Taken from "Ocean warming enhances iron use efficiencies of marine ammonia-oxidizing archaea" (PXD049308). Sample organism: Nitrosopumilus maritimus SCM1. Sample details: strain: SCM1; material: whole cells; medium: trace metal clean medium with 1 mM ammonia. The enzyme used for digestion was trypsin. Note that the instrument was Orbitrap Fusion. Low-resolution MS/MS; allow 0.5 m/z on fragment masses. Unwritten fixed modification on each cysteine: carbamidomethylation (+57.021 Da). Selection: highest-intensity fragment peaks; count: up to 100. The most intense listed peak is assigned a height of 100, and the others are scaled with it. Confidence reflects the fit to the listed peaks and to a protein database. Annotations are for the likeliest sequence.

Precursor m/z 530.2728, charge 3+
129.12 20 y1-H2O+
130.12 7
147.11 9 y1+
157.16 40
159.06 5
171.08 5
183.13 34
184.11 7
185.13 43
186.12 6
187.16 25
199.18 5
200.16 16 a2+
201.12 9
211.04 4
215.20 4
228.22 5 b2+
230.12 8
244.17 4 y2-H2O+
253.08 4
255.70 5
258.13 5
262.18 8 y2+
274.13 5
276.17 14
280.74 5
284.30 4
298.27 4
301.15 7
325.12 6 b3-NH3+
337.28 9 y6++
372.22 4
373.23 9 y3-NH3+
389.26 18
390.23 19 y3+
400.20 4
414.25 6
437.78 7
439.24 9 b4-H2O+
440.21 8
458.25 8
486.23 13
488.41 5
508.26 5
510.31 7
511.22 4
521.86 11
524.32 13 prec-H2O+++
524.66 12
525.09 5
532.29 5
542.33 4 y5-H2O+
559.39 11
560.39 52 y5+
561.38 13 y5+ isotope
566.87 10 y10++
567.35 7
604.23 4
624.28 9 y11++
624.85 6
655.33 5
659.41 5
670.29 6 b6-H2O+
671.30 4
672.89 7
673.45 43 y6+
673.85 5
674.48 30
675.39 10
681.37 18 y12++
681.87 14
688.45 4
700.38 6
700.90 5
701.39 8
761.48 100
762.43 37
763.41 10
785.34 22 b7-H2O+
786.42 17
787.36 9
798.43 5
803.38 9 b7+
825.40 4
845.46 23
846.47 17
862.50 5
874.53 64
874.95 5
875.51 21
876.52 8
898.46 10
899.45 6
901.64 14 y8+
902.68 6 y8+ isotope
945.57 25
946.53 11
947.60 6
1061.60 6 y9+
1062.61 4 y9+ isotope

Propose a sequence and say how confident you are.
QVNDACDILGIKDK (99%)

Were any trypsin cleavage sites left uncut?
1: after K12.

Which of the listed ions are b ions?
b2 and b7.

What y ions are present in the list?
y1, y2, y3, y5, y6, y8, y9, y10, y11 and y12.

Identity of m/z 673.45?
Identity of m/z 673.45: y6+ - the last 6 residues (LGIKDK), charge 1+.